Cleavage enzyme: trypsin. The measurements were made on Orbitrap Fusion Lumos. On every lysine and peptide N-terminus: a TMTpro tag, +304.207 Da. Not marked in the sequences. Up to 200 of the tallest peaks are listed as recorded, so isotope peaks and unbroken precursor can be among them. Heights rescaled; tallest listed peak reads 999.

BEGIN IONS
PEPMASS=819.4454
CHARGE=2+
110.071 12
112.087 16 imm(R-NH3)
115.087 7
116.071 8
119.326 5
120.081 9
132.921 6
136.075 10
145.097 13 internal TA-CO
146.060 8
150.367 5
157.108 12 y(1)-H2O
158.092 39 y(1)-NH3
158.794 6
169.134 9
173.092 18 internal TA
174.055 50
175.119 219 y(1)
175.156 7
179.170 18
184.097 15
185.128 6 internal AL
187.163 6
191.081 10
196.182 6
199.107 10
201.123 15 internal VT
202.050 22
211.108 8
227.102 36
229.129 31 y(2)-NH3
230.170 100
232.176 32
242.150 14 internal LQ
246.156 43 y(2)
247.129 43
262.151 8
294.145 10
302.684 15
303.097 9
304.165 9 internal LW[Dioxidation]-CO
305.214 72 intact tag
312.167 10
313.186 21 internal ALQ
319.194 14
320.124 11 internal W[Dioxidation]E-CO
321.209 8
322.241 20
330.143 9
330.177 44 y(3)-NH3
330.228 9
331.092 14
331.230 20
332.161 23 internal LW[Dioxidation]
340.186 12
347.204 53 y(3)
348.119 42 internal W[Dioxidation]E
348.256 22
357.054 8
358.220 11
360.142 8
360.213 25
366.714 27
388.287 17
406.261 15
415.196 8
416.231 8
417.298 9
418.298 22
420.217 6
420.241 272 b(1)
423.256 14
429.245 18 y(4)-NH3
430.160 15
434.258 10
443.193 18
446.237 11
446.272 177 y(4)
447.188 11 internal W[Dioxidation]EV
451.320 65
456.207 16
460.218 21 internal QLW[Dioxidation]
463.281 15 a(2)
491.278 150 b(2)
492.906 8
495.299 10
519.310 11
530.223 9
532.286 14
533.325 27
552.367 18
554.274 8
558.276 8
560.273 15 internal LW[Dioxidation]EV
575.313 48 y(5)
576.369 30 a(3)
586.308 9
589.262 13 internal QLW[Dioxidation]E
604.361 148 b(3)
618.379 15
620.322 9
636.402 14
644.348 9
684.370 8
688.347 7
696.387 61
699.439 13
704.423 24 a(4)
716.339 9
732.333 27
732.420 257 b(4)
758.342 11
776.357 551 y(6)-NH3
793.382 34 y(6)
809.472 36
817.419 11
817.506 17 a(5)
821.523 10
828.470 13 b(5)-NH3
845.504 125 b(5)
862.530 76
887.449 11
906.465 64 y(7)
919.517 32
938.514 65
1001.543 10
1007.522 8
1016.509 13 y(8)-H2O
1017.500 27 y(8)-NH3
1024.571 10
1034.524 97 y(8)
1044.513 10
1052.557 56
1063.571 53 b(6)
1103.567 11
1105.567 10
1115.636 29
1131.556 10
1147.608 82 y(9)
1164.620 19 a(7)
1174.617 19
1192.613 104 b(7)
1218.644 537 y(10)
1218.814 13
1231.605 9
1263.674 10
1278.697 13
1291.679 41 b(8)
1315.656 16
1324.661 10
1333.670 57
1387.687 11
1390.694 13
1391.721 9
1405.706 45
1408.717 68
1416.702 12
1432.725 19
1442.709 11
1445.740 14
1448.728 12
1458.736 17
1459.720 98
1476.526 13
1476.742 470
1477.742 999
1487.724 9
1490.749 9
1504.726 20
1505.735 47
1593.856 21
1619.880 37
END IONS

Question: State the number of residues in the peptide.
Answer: Length: 11 residues.

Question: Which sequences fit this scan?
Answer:
- DALQLW[Dioxidation]EVTAR - highly likely